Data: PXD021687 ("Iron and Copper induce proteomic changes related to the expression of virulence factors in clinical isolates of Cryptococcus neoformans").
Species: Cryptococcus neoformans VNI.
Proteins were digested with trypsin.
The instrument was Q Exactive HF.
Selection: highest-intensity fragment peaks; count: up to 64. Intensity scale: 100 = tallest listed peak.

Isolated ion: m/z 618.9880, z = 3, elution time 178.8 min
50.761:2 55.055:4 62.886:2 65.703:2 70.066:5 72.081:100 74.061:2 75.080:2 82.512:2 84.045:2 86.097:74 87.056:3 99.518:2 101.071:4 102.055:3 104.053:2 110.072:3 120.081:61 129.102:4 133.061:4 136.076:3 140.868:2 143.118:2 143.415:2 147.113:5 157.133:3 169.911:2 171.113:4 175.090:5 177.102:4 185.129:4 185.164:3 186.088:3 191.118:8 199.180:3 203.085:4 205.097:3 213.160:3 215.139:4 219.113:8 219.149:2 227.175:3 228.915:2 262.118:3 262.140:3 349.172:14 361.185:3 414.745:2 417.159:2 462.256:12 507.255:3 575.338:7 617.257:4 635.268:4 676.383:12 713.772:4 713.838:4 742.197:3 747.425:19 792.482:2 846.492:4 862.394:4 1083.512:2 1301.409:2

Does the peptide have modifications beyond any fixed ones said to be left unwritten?
None to report.

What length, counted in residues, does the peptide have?
The peptide has 18 residues.

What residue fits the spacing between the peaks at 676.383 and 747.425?
The gap is 71.042, which matches alanine (A), residue mass 71.037.

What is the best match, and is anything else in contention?
FATADEIGGFVATLLSDK (99%)

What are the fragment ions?
72.081 → immonium V
74.061 → y1^2+
84.045 → immonium E-H2O
86.097 → immonium L/I
102.055 → immonium E
120.081 → immonium F
129.102 → y1-H2O
143.118 → int(IG-CO)
147.113 → y1
171.113 → int(IG)
175.090 → y3^2+
177.102 → int(GF-CO)
191.118 → a2
199.180 → int(LL-CO)
205.097 → int(GF)
215.139 → int(TL)
219.113 → b2
227.175 → int(LL)
262.118 → int(GGF)
262.140 → y2
349.172 → y3
361.185 → int(GGFV)
414.745 → y8-H2O^2+
417.159 → int(TADE)
462.256 → y4
575.338 → y5
617.257 → b6-H2O
635.268 → b6
676.383 → y6
747.425 → y7
846.492 → y8
862.394 → b9

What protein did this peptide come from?
Cytoplasmic protein (CNAG_05657, J9VXU1), residues 243 to 260.

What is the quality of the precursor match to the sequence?
theoretical_mz=618.9876; error=+0.6 ppm.